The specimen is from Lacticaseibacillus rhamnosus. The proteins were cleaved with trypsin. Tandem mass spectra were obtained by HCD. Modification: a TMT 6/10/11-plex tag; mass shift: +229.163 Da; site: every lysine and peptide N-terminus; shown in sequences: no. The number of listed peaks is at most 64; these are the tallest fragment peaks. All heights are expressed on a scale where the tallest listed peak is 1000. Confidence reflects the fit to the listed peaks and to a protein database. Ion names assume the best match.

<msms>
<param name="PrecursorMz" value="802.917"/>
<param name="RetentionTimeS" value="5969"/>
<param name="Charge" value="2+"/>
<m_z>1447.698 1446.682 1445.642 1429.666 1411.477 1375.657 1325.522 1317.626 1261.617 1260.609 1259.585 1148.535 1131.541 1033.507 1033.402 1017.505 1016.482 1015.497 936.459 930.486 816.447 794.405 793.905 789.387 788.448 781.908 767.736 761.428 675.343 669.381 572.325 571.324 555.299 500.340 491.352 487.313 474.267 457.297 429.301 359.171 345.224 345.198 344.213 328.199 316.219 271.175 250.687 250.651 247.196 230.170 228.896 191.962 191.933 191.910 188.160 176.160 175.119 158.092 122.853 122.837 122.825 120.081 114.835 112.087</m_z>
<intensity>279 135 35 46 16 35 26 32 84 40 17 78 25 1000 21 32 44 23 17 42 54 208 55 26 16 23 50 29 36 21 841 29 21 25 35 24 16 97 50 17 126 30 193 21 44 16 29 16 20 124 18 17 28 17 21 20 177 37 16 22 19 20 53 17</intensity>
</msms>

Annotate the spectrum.
175.12 y1, 345.22 y3, 474.27 y4, 675.34 y6, 789.39 y7, 936.46 y8, 1033.51 y9, 1148.54 y10, 1261.62 y11, 344.21 b1, 457.30 b2, 572.33 b3, 669.38 b4, 816.45 b5, 930.49 b6, 1260.61 b9, 1317.63 b10, 158.09 y1-NH3, 271.18 y2-NH3, 328.20 y3-NH3, 1015.50 y9-H2O, 1016.48 y9-NH3, 555.30 b3-NH3, 316.22 a1, 429.30 a2, 788.45 a5, 793.91 parent-H2O++, 794.41 parent-NH3++, 359.17 internal PFN, 112.09 imm. R-NH3, 120.08 imm. F, 230.17 intact tag

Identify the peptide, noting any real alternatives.
NLDPFNSNEGIR
How sure: near certain, 99%

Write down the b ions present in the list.
b1, b2, b3, b4, b5, b6, b9 and b10.

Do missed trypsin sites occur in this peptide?
None.

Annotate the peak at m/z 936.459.
The ion y8 gives the peak at m/z 936.459; it corresponds to the last 8 residues (FNSNEGIR), charge 1+.